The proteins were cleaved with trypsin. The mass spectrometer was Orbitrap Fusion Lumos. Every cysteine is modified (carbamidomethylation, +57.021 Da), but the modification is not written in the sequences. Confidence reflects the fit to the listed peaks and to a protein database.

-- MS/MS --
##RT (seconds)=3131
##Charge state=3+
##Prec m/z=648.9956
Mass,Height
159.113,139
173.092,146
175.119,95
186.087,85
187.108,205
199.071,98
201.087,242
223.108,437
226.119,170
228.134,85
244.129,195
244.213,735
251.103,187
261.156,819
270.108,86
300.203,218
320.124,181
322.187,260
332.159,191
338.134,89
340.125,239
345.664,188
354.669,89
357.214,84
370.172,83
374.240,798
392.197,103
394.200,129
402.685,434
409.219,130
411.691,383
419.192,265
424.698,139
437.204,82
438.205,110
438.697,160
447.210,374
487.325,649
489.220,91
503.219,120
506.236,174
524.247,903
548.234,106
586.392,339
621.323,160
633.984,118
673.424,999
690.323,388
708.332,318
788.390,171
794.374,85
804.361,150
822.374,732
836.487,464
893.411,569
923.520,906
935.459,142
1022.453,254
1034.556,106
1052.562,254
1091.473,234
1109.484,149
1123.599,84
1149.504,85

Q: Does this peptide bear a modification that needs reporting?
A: None.

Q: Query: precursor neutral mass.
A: Take the m/z, subtract 1.00728, multiply what remains by 3, and you get 1943.965 Da.

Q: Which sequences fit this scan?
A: LAHSDPSNAESYSVILNK
Posterior probability: 0.99

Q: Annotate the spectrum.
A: 159.113 is SV-CO internal, 173.092 is AE-CO internal, 186.087 is NA internal, 187.108 is SV internal, 201.087 is AE internal, 223.108 is SY-CO internal, 228.134 is LN internal, 244.129 is y2-NH3, 251.103 is SY internal, 261.156 is y2, 320.124 is SYS-H2O internal, 322.187 is b3, 338.134 is SYS internal, 340.125 is HSD internal, 345.664 is b7-H2O(2+), 354.669 is b7(2+), 357.214 is y3-NH3, 370.172 is PSNA internal, 374.240 is y3, 402.685 is b8-H2O(2+), 409.219 is b4, 411.691 is b8(2+), 437.204 is SYSV internal, 438.205 is b9-H2O(2+), 438.697 is b9-NH3(2+), 447.210 is b9(2+), 487.325 is y4, 503.219 is b10-NH3(2+), 506.236 is b5-H2O, 524.247 is b5, 586.392 is y5, 673.424 is y6, 690.323 is b7-H2O, 708.332 is b7, 794.374 is a8, 804.361 is b8-H2O, 822.374 is b8, 836.487 is y7, 893.411 is b9, 923.520 is y8, 1022.453 is b10, 1034.556 is y9-H2O, 1052.562 is y9, 1091.473 is b11-H2O, 1109.484 is b11, 1123.599 is y10

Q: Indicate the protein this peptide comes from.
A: MIT domain protein (EHI_093860, C4LYH7), residues 38 to 55.

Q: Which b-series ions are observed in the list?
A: b3, b4, b5, b7, b8, b9, b10 and b11.